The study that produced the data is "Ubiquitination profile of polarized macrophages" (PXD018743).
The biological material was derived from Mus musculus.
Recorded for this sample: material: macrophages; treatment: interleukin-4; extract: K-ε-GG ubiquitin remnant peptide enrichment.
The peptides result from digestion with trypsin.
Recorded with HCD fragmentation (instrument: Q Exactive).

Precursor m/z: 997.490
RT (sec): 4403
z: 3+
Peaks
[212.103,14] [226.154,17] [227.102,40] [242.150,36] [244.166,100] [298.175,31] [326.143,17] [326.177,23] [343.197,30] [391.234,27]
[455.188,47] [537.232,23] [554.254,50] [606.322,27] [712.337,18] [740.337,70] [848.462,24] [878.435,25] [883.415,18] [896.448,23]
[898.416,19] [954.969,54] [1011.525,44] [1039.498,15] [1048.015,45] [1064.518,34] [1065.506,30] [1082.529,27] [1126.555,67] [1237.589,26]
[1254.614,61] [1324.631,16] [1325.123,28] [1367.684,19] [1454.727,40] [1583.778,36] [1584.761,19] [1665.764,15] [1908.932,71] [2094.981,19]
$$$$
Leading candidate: ALGTPNNEVWPEVESLQDYK(+114.04)NTFPK (almost certain, 99%)
PTMs: a diglycine remnant of ubiquitin on K20; Molecular formula: C134H200N34O44; Calculated monoisotopic mass: 2989.4458 Da; Matched intensity: 86%; Backbone bonds with an ion: 14 of 24; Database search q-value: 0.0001; Observed mass: 2989.448 Da; Stretches of unproven order: A1-G3, P5-V9, P11-V13, N21-T22, P24-K25
Peak identities:
212.103  int. PN
226.154  y2-H2O
227.102  int. PE
242.150  b3
244.166  y2
326.143  int. PNN
343.197  b4
391.234  y3
455.188  int. PNNE
554.254  int. PNNEV
606.322  y5
740.337  int. PNNEVW
848.462  y6
878.435  b9-H2O
896.448  b9
954.969  y15^2+
1011.525  y7
1039.498  y16-NH3^2+
1048.015  y16^2+
1064.518  b10-H2O
1065.506  b10-NH3
1082.529  b10
1126.555  y8
1237.589  y9-NH3
1254.614  y9
1324.631  y21^2+
1325.123  y21^2+ iso1
1367.684  y10
1454.727  y11
1583.778  y12
1908.932  y15